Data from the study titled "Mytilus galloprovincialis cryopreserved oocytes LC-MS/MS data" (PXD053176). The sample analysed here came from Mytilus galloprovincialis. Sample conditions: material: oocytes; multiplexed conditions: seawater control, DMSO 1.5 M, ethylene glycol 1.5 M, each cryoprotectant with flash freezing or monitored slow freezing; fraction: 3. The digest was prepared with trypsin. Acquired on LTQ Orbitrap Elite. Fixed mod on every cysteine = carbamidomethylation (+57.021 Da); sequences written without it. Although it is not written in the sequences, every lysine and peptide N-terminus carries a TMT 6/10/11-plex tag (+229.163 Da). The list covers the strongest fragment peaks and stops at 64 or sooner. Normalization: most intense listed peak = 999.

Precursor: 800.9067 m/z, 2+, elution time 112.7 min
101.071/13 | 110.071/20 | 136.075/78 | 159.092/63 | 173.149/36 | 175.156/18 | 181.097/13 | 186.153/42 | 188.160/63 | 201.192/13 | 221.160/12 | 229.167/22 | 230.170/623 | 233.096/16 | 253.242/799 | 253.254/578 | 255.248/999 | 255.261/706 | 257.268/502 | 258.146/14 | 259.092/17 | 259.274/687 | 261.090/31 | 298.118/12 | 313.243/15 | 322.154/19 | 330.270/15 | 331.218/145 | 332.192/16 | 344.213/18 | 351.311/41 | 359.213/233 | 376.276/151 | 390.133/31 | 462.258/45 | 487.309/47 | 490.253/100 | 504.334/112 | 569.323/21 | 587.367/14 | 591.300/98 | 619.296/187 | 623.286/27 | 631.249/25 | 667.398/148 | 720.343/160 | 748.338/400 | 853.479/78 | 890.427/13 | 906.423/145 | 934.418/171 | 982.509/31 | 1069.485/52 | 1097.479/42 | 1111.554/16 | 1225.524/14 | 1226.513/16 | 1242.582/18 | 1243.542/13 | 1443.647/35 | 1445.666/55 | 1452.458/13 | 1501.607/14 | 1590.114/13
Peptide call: EMEEWYQK, probability 0.99
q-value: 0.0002 | Source protein: HMG box domain-containing protein (MGAL_10B092212A, A0A8B6GU25) | Position in protein: 130-137 | Organism: Mytilus galloprovincialis | Order not shown by the fragments: none
Fragment ions: Imm-Q at 101.071, Imm-Y at 136.075, Imm-W at 159.092, tag ion at 230.170, a1 at 331.218, b1 at 359.213, y1 at 376.276, internal-MEE at 390.133, a2 at 462.258, y2-NH3 at 487.309, b2 at 490.253, y2 at 504.334, a3 at 591.300, b3 at 619.296, y3 at 667.398, a4 at 720.343, b4 at 748.338, y4 at 853.479, a5 at 906.423, b5 at 934.418, a6 at 1069.485, b6 at 1097.479, y6 at 1111.554